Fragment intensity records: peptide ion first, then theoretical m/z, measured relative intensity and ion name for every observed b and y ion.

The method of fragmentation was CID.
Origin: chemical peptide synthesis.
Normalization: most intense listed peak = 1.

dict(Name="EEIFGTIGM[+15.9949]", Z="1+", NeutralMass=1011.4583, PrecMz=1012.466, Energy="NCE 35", MZ=np.array([336.159,372.177,437.206,494.228,519.245,576.266,641.296,677.314,754.380,790.398,847.420]), I=np.array([0.052,0.065,0.052,0.143,0.026,0.026,1.000,0.195,0.805,0.597,0.182]), ion=["y_3","b_3","y_4","y_5","b_4","b_5","y_6","b_6","y_7","b_7","b_8"])

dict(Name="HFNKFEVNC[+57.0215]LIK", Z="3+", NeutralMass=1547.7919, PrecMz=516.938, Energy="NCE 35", MZ=np.array([147.113,187.144,200.092,260.197,267.159,285.135,324.181,337.674,373.281,399.178,402.195,438.236,451.730,508.751,511.771,527.273,533.312,575.818,588.766,632.840,645.308,647.354,674.341,701.850,706.374,746.423,803.383,875.466,902.452,1022.534,1289.609]), I=np.array([0.050,0.030,0.010,0.110,0.020,0.230,0.140,0.160,0.100,0.090,0.270,0.220,0.200,1.000,0.030,0.130,0.090,0.070,0.150,0.270,0.310,0.420,0.130,0.120,0.370,0.440,0.100,0.240,0.070,0.110,0.010]), ion=["y_1","y_3^2","b_3^2","y_2","y_4^2","b_2","y_5^2","b_5^2","y_3","b_3","b_6^2","y_7^2","b_7^2","b_8^2","y_8^2","b_4","y_4","y_9^2","b_9^2","y_10^2","b_10^2","y_5","b_5","b_11^2","y_11^2","y_6","b_6","y_7","b_7","y_8","b_10"])

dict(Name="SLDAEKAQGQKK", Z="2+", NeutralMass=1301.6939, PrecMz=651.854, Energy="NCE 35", MZ=np.array([201.123,275.208,316.150,387.187,394.243,403.266,458.764,460.288,494.283,516.230,551.796,578.801,588.346,608.338,644.325,659.383,715.362,787.478,843.421,900.442,916.521,987.558,1028.501,1102.585,1156.596]), I=np.array([0.036,0.071,0.214,0.018,0.071,0.143,0.054,0.322,1.000,0.071,0.643,0.554,0.786,0.107,0.071,0.339,0.268,0.447,0.518,0.143,0.250,0.161,0.250,0.143,0.286]), ion=["b_2","y_2","b_3","b_4","y_7^2","y_3","y_8^2","y_4","y_9^2","b_5","y_10^2","b_11^2","y_5","y_11^2","b_6","y_6","b_7","y_7","b_8","b_9","y_8","y_9","b_10","y_10","b_11"])

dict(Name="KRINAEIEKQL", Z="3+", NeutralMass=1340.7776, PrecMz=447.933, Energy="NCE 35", MZ=np.array([132.102,194.631,256.669,259.153,260.160,285.203,292.187,315.695,356.709,388.255,398.287,413.251,415.735,477.772,512.330,517.298,529.298,541.819,583.367,605.849,607.349,630.382,712.410,759.425,825.494,954.537]), I=np.array([0.030,0.030,0.020,0.010,0.100,0.020,0.040,0.180,0.240,0.140,0.480,0.180,0.020,0.200,0.050,0.380,0.020,1.000,0.050,0.450,0.030,0.390,0.090,0.040,0.040,0.080]), ion=["y_1","y_3^2","b_4^2","y_4^2","y_2","b_2","b_5^2","y_5^2","b_6^2","y_3","b_3","b_7^2","y_7^2","b_8^2","b_4","y_4","y_9^2","b_9^2","b_5","b_10^2","y_10^2","y_5","b_6","y_6","b_7","b_8"])

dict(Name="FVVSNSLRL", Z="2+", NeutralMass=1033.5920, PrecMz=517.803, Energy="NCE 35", MZ=np.array([247.144,288.203,301.685,346.213,394.735,401.287,433.245,444.269,452.256,488.319,547.287,602.362,634.320,689.394,747.404,788.462,887.531,903.505]), I=np.array([0.350,0.100,0.040,0.100,0.110,0.050,0.060,0.040,0.320,0.100,0.020,0.110,0.020,0.420,0.030,1.000,0.020,0.030]), ion=["b_2","y_2","y_5^2","b_3","y_7^2","y_3","b_4","y_8^2","b_8^2","y_4","b_5","y_5","b_6","y_6","b_7","y_7","y_8","b_8"])

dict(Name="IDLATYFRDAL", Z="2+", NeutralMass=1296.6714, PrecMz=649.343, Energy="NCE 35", MZ=np.array([203.139,229.118,318.166,342.202,413.239,443.227,474.267,478.745,490.764,514.287,535.287,548.277,583.796,592.801,621.336,677.350,784.399,824.419,885.446,956.484,980.520,1069.568,1095.547,1166.584,1184.595]), I=np.array([0.020,0.080,0.030,0.170,0.190,0.030,0.280,0.040,0.040,0.230,0.170,0.230,1.000,0.100,0.800,0.210,0.630,0.110,0.790,0.350,0.160,0.200,0.090,0.120,0.040]), ion=["y_2","b_2","y_3","b_3","b_4","y_7^2","y_4","y_8^2","b_8^2","b_5","y_9^2","b_9^2","b_10^2","y_10^2","y_5","b_6","y_6","b_7","y_7","y_8","b_8","y_9","b_9","b_10","y_10"])

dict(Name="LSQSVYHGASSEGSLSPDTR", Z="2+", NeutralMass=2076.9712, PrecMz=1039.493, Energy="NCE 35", MZ=np.array([329.182,391.194,416.214,488.246,515.282,575.278,632.294,652.299,678.346,688.362,695.815,700.824,752.357,775.394,782.355,795.873,815.405,831.890,832.416,844.400,872.426,875.406,901.913,939.435,943.463,952.437,961.458,982.951,1030.495,1048.491,1117.527,1135.523,1206.560,1246.570,1263.581,1303.591,1390.623,1400.640,1503.707,1563.703,1590.740,1662.772,1749.804,1802.819,1903.867]), I=np.array([0.020,0.020,0.030,0.150,0.020,0.260,0.010,0.040,0.060,0.070,0.010,0.060,0.060,0.110,0.060,0.040,0.400,0.090,0.510,0.080,0.110,0.190,0.030,0.060,0.270,0.050,0.170,0.070,0.960,0.130,0.070,0.360,0.180,0.240,1.000,0.050,0.060,0.590,0.130,0.440,0.140,0.020,0.020,0.440,0.020]), ion=["b_3","y_3","b_4","y_4","b_5","y_5","y_13^2","b_13^2","b_6","y_6","b_14^2","y_14^2","b_15^2","y_7","y_15^2","b_16^2","b_7","y_16^2","y_8","b_17^2","b_8","y_17^2","b_18^2","y_18^2","b_9","b_19^2","y_9","y_19^2","b_10","y_10","b_11","y_11","y_12","b_12","y_13","b_13","b_14","y_14","b_15","y_15","b_16","y_16","y_17","b_18","b_19"])

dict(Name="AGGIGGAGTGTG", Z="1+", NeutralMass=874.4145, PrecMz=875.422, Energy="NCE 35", MZ=np.array([299.171,356.193,392.178,413.214,484.251,520.236,541.273,577.258,642.321,690.342,699.342,747.363,800.390,804.385]), I=np.array([0.037,0.111,0.037,0.130,0.241,0.370,0.222,1.000,0.148,0.296,0.037,0.722,0.648,0.093]), ion=["b_4","b_5","y_5","b_6","b_7","y_7","b_8","y_8","b_9","y_9","b_10","y_10","b_11","y_11"])

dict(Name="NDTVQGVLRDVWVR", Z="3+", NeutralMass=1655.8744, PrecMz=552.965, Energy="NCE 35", MZ=np.array([230.077,331.125,415.735,430.193,460.267,472.277,492.267,521.811,559.335,599.315,614.352,615.273,663.886,674.362,714.342,771.923]), I=np.array([0.120,0.030,0.050,0.020,0.090,0.080,0.030,0.030,0.040,0.030,0.320,0.270,0.300,0.050,1.000,0.110]), ion=["b_2","b_3","y_6^2","b_4","y_3","y_7^2","b_9^2","y_8^2","y_4","b_11^2","y_10^2","b_6","y_11^2","y_5","b_7","y_13^2"])

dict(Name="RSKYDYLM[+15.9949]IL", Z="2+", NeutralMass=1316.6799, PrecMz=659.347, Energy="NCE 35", MZ=np.array([244.140,245.186,372.235,392.221,463.740,505.305,535.299,537.258,581.297,593.800,650.326,668.369,813.389,926.473,946.459,1073.508,1074.554]), I=np.array([0.020,0.030,0.020,0.040,0.020,0.500,0.030,0.330,0.040,0.450,1.000,0.020,0.070,0.160,0.010,0.080,0.060]), ion=["b_2","y_2","b_3","y_3","b_7^2","y_4","b_4","b_8^2","y_9^2","b_9^2","b_5","y_5","b_6","b_7","y_7","b_8","y_8"])

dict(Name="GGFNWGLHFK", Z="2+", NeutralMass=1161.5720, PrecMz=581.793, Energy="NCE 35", MZ=np.array([262.119,294.181,301.176,376.162,394.216,431.240,451.238,508.741,524.772,544.324,553.283,562.241,601.346,619.262,732.346,787.425,869.405,901.468,1016.474,1048.536]), I=np.array([0.200,0.375,0.025,0.112,0.038,0.475,0.288,0.050,0.587,0.200,0.213,0.188,1.000,0.075,0.088,0.625,0.663,0.375,0.288,0.012]), ion=["b_3","y_2","y_5^2","b_4","y_6^2","y_3","y_7^2","b_9^2","y_8^2","y_4","y_9^2","b_5","y_5","b_6","b_7","y_6","b_8","y_7","b_9","y_8"])

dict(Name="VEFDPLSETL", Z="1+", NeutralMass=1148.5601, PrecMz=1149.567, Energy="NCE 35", MZ=np.array([491.214,659.361,701.350,774.388,788.383,917.425,921.456,1018.473]), I=np.array([0.020,0.450,0.200,0.080,0.180,1.000,0.090,0.710]), ion=["b_4","y_6","b_6","y_7","b_7","b_8","y_8","b_9"])